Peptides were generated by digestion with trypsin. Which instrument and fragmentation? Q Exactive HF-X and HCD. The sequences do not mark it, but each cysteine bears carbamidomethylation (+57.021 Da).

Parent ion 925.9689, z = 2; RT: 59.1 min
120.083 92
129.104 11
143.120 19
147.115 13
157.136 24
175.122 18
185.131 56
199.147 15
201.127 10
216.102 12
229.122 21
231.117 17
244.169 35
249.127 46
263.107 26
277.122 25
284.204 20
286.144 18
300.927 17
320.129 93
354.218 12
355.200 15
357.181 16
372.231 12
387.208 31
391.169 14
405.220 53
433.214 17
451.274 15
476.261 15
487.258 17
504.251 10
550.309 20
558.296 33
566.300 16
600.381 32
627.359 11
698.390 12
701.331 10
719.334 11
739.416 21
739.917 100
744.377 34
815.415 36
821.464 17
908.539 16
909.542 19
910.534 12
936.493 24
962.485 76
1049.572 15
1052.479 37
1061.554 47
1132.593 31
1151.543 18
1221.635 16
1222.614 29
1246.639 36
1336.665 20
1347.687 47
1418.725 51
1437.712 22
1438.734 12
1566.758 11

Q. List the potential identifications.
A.
1) FDGIATNAVFAWADQPK: secure, 99%

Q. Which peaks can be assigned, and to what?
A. imm F 120.083, y1-H2O 129.104, y1 147.115, int IA-CO 157.136, int IA 185.131, int TN 216.102, y2 244.169, b2 263.107, int DGI 286.144, b3 320.129, y3-H2O 354.218, y3-NH3 355.200, int DGIA 357.181, y3 372.231, a4 405.220, b4 433.214, y4 487.258, b5 504.251, y5 558.296, b7-H2O 701.331, y6 744.377, y7 815.415, y8 962.485, y9 1061.554, y10 1132.593, y11 1246.639, y12 1347.687, y13 1418.725

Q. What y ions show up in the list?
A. y1, y2, y3, y4, y5, y6, y7, y8, y9, y10, y11, y12 and y13.

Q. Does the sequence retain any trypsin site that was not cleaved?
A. Missed cleavages: none.